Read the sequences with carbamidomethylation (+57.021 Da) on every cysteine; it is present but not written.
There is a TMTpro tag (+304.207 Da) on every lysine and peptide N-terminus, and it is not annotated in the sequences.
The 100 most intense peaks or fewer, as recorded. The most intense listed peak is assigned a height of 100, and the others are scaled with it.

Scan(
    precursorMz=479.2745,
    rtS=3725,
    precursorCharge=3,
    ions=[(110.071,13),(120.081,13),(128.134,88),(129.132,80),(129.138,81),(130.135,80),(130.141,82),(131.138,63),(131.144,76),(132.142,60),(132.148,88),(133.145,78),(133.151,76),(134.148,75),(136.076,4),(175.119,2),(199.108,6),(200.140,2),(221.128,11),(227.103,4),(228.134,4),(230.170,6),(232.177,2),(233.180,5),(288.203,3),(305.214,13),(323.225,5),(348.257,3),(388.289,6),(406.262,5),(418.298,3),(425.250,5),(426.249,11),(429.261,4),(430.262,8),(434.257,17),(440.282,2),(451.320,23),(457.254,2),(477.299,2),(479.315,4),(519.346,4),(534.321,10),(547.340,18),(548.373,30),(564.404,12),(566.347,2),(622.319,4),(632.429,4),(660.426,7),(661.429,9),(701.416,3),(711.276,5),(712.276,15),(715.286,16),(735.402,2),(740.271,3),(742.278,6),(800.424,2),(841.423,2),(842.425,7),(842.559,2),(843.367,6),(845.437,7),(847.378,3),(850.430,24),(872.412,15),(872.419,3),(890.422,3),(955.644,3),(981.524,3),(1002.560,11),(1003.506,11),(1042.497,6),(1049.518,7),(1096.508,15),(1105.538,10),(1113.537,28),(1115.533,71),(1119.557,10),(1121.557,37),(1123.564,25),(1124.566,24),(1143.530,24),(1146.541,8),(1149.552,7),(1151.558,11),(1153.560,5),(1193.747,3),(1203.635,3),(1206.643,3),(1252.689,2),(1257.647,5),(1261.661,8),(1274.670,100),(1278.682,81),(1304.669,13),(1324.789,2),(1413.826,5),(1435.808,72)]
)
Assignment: EGMIDIK + a sodium ion in place of a proton (+21.982 Da) (site open) (confidence 0.40)
Measured neutral mass: 1434.802 Da
Annotated peaks: 451.32 is y1 | 564.40 is y2 | 701.42 is y3 | 1002.56 is y6 | 434.26 is b1 | 622.32 is b3 | 735.40 is b4 | 872.41 is b5 | 406.26 is a1 | 1435.81 is precursor | 305.21 is tag ion | 128.13 is tag reporter | 129.13 is tag reporter | 129.14 is tag reporter | 130.14 is tag reporter | 130.14 is tag reporter | 131.14 is tag reporter | 131.14 is tag reporter | 132.14 is tag reporter | 132.15 is tag reporter | 133.15 is tag reporter | 133.15 is tag reporter | 134.15 is tag reporter

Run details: Sample organism: Rattus norvegicus. Experimental condition: material: hippocampus; time: aged (70 weeks old at start); tmt mix: ethanol gavage and water gavage rats; fraction: 1. Cleavage enzyme: trypsin. Acquired on Q Exactive HF.